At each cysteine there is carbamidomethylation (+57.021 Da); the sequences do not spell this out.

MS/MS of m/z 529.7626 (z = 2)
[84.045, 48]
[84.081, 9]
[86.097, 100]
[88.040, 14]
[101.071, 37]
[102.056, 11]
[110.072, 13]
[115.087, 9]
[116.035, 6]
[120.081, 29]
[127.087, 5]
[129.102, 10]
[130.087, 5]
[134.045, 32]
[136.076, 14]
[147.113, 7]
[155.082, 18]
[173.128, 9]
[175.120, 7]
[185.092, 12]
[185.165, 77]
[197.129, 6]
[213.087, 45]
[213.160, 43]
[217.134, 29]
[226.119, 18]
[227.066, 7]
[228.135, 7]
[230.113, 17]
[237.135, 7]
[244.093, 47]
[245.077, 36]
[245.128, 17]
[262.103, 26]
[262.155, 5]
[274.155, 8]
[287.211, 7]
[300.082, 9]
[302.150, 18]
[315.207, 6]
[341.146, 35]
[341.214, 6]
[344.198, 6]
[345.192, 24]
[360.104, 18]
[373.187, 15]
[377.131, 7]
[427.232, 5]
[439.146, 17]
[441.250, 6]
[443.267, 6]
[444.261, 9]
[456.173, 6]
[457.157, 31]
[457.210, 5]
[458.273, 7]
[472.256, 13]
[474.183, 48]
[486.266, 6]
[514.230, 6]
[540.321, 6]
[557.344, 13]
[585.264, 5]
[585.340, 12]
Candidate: VLAGPFPDQD [firm]
Mods: none | Monoisotopic mass: 1057.5080 Da | Precursor mass error: +2.5 ppm | Intensity explained: 75% | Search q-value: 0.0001 | Observed mass: 1057.511 Da | Residues the ladder does not order: V1-L2, A3-F6
Annotation: y1 134.045, y2 262.103, y3 377.131, y4 474.183, b2 213.160, b6 585.340, y1-H2O 116.035, y2-H2O 244.093, y2-NH3 245.077, y3-NH3 360.104, y4-H2O 456.173, y4-NH3 457.157, a2 185.165, a6 557.344, GP-CO internal 127.087, GP internal 155.082, PD-CO internal 185.092, PD internal 213.087, PF-CO internal 217.134, AGP internal 226.119, PF internal 245.128, GPF internal 302.150, PDQ internal 341.146, AGPF internal 373.187, PFPD internal 457.210, PFPDQ internal 585.264, imm Q-NH3 84.045, imm L/I 86.097, imm D 88.040, imm Q 101.071, imm F 120.081

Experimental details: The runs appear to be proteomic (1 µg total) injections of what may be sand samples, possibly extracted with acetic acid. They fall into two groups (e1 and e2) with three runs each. Digestion of the proteins employed trypsin. Fragmentation method: HCD.